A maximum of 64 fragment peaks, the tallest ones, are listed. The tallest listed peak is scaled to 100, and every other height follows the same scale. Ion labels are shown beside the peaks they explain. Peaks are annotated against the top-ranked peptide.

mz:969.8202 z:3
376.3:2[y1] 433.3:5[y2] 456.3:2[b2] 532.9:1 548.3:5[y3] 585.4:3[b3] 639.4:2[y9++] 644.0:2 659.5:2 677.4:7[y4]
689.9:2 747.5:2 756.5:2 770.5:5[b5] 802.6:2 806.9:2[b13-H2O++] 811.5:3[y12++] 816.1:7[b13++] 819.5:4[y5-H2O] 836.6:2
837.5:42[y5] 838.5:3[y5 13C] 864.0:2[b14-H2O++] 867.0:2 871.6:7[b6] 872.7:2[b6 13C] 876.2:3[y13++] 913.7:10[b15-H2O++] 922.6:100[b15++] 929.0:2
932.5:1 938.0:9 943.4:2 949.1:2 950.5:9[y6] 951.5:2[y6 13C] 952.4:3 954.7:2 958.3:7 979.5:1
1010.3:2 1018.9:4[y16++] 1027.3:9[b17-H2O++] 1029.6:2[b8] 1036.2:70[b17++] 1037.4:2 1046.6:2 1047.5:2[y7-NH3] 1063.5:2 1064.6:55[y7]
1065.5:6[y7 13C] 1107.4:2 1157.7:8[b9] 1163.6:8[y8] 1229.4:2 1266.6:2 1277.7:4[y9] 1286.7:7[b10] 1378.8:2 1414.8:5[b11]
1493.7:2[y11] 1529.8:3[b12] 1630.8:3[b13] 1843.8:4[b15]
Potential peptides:
  [+229.1629]-ILEGQTTGQEQDTNVNIC[+57.0215]EDGK[+229.1629], 99%
Mods: a TMT 6/10/11-plex tag on the N-terminus, carbamidomethylation on C18 and a TMT 6/10/11-plex tag on K22 | Formula: C114[13C]8H201N31[15N]2O46S | Monoisotopic mass: 2906.4333 Da | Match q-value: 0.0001 | Protein match: Isoform 3 of Ligand-dependent corepressor (LCOR, Q96JN0-3) | Location: 287-308 | Precursor neutral mass: 2906.439 Da | Order taken from the database: I1-L2, G4-Q5, T7-G8

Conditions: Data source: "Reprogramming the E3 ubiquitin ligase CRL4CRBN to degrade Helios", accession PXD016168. Sample source (organism): Homo sapiens. Conditions of this sample: run type: fraction series; strain: Jurkat; material: cells; health: T-cell acute lymphoblastic leukemia cell line; time: 4 hours; tmt channels: vehicle (DMSO) x3, ALV1 1 µM, ALV2 1 µM; fraction: 8. The digest was prepared with trypsin. How were the spectra acquired? On Orbitrap Fusion Lumos, using CID. Fragment m/z values are accurate only to about 0.5.